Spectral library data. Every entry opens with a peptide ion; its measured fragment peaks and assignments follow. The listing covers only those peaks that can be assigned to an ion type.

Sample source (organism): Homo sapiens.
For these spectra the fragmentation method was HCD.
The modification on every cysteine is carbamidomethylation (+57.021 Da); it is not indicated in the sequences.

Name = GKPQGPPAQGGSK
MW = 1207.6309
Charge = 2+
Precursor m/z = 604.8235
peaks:
127.087  4 = GP-28 internal
129.103  51 = y1-18
147.113  9 = y1
155.082  5 = GP internal
186.124  15 = b2
198.124  12 = PQ-28 internal
226.119  45 = PQ internal
234.145  4 = y2
283.140  13 = PQG internal
348.188  10 = y4
371.199  4 = y8^2
394.209  4 = b4-17
451.230  5 = b5-17
454.733  9 = y10-18^2
503.258  5 = y11-18^2
503.752  22 = y11-17^2
512.265  98 = y11^2
547.282  4 = y6
644.336  11 = y7
741.389  38 = y8
780.402  5 = y9-18
798.411  100 = y9
909.444  17 = y10-17
926.470  13 = y10
1023.523  35 = y11
//
ID confidence: very strong

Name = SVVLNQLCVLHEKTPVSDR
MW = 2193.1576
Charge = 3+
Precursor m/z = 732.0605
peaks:
110.071  14 = immonium H
133.043  5 = immonium C(cam)
159.112  100 = a2
175.119  31 = y1
185.165  20 = VL-28 internal
187.107  92 = b2
213.159  11 = VL internal
228.135  5 = LN internal
232.111  6 = CV-28 internal
243.108  14 = NQ internal
260.106  6 = CV internal
286.175  47 = b3
356.192  12 = LNQ internal
534.776  10 = y9^2
573.299  28 = y5
591.318  7 = y10^2
640.850  5 = y11^2
674.347  14 = y6
720.865  18 = y12^2
777.409  23 = y13^2
802.438  17 = y7
832.428  5 = y14-18^2
832.925  10 = y14-17^2
841.438  10 = y14^2
889.948  9 = y15-17^2
898.458  44 = y15^2
931.481  18 = y8
946.488  7 = y16-17^2
954.999  33 = y16^2
1004.534  23 = y17^2
1068.541  23 = y9
1181.628  14 = y10
1280.691  5 = y11
1440.723  7 = y12
//
ID confidence: very strong

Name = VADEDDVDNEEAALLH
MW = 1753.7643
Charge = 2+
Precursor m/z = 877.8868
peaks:
102.055  23 = immonium E
110.072  36 = immonium H
143.118  35 = a2
156.077  100 = y1
171.112  30 = b2
187.072  10 = AD internal
217.082  11 = DE-28 internal
231.061  7 = DD internal
245.076  39 = DE internal
251.149  8 = y2-18
259.092  10 = EE internal
269.161  46 = y2
286.140  45 = b3
316.115  17 = ADE internal
342.094  9 = DED-18 internal
360.103  26 = DED internal
382.243  22 = y3
453.280  28 = y4
475.129  23 = DEDD internal
524.317  21 = y5
645.231  9 = b6
653.365  11 = y6
726.302  8 = b7-18
896.447  10 = y8
1011.471  37 = y9
1110.540  7 = y10
1340.589  7 = y12
//
ID confidence: very strong

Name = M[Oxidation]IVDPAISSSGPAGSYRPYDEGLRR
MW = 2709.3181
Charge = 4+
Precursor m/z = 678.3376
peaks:
136.075  18 = immonium Y
141.102  25 = PA-28 internal
169.097  45 = PA internal
175.118  43 = y1
197.127  7 = b2-64
213.086  9 = DP internal
233.131  100 = a2
251.165  7 = y4^2
261.126  41 = b2
282.180  10 = PAI internal
284.123  31 = DPA internal
296.196  9 = b3-64
315.687  25 = y5^2
360.194  29 = b3
369.213  7 = PAIS internal
411.223  8 = b4-64
475.220  15 = b4
546.275  8 = y14^3
546.609  9 = y14^3 13C
630.368  10 = y5
643.309  7 = b6
652.315  17 = y18^3
690.012  8 = y19^3
746.039  43 = y21^3
784.383  8 = y22^3
818.911  13 = y14^2
847.419  16 = y15^2
881.926  6 = y16-18^2
890.932  13 = y16^2
934.451  19 = y17^2
968.962  15 = y18-18^2
969.463  21 = y18-17^2
977.969  41 = y18^2
1034.512  13 = y19^2
1070.028  7 = y20^2
//
ID confidence: very strong